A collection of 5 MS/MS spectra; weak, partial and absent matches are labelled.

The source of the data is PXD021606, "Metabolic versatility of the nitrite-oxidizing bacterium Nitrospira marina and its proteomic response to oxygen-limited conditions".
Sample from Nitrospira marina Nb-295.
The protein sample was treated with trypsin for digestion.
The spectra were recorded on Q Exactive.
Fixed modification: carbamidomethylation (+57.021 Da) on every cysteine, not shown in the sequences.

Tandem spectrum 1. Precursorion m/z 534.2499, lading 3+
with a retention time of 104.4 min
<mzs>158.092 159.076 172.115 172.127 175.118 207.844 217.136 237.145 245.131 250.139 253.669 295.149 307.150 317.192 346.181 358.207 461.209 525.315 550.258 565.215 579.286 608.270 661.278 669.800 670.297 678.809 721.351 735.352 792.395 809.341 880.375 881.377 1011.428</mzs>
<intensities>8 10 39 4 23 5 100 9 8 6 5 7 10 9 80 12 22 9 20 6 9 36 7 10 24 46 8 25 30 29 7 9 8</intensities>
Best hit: MLQEAVDALFDNGR, carrying a sodium ion in place of a proton (+21.982 Da) at an undetermined site
Match probability: 90%
Measured neutral mass: 1599.728 Da
Assigned peaks: y1 at 175.118, y3 at 346.181, y4 at 461.209, y5 at 608.270, y6 at 721.351, y7 at 792.395, y10^2 at 550.258, y12^2 at 678.809, y13^2 at 735.352, b2 at 245.131, b7 at 809.341, b8 at 880.375, y1-NH3 at 158.092, y12-H2O^2 at 669.800, y12-NH3^2 at 670.297, a2 at 217.136

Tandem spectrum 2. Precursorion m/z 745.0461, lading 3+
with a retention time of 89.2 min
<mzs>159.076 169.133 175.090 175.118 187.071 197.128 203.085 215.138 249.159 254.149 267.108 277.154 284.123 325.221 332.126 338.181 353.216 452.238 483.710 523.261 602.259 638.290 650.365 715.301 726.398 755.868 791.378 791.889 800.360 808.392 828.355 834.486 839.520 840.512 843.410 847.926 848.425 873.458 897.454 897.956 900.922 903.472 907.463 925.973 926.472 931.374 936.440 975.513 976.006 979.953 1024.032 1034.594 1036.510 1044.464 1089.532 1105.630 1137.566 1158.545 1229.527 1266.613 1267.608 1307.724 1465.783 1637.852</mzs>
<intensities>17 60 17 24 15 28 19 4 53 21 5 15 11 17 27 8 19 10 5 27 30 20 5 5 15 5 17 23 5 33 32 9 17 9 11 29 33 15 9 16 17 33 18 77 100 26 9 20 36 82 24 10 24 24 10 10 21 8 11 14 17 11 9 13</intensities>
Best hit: GEPVGVIAAQSIGEPGTQLTMR with a sodium ion in place of a proton (+21.982 Da); the site is not settled
Match probability: 40%
Measured neutral mass: 2232.116 Da
Assigned peaks: y1 at 175.118, y8 at 903.472, y8^2 at 452.238, y14^2 at 755.868, y15^2 at 791.378, y16^2 at 847.926, y17^2 at 897.454, y18^2 at 925.973, y19^2 at 975.513, y20^2 at 1024.032, b2 at 187.071, b3 at 284.123, a2 at 159.076, int(PVG) at 254.149, int(PVGV) at 353.216, y16^2+i at 848.425, y17^2+i at 897.956, y18^2+i at 926.472, y19^2+i at 976.006

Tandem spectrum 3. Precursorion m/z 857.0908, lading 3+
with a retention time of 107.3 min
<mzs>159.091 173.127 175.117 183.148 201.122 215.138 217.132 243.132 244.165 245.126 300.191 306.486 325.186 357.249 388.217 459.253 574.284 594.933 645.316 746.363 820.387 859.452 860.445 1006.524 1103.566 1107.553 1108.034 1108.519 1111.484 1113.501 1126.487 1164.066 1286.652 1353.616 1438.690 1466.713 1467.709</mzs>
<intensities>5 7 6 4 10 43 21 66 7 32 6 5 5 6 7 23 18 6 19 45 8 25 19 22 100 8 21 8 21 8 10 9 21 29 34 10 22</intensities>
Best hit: IELSSSQETEINLPFITADASGPK + a sodium ion in place of a proton (+21.982 Da) (site open)
Match probability: 90%
Protein match: Chaperone protein DnaK (dnaK, A0A0K2GDF1)
Measured neutral mass: 2568.251 Da
Assigned peaks: y2 at 244.165, y4 at 388.217, y5 at 459.253, y6 at 574.284, y7 at 645.316, y8 at 746.363, y9 at 859.452, y10 at 1006.524, y11 at 1103.566, y22^2 at 1164.066, b2 at 243.132, b10 at 1126.487, b12 at 1353.616, b13 at 1466.713, a2 at 215.138, a13 at 1438.690, int(LS-CO) at 173.127, int(LS) at 201.122, int(PF-CO) at 217.132, int(PF) at 245.126, int(NLP) at 325.186

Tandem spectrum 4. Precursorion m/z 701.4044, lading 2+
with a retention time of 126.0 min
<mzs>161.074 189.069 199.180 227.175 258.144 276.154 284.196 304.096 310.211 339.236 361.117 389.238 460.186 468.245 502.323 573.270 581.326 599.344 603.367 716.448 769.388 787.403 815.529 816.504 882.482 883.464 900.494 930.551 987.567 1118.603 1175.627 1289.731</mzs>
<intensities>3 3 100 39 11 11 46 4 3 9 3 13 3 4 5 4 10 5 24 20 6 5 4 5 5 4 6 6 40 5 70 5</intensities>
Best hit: none found
Measured neutral mass: 1400.794 Da

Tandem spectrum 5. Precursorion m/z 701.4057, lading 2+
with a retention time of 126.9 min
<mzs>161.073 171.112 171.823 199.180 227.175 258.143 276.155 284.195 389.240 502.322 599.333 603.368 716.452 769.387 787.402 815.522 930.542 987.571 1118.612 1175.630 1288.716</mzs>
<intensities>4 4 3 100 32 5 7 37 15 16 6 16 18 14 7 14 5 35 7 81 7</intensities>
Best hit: none found
Measured neutral mass: 1400.797 Da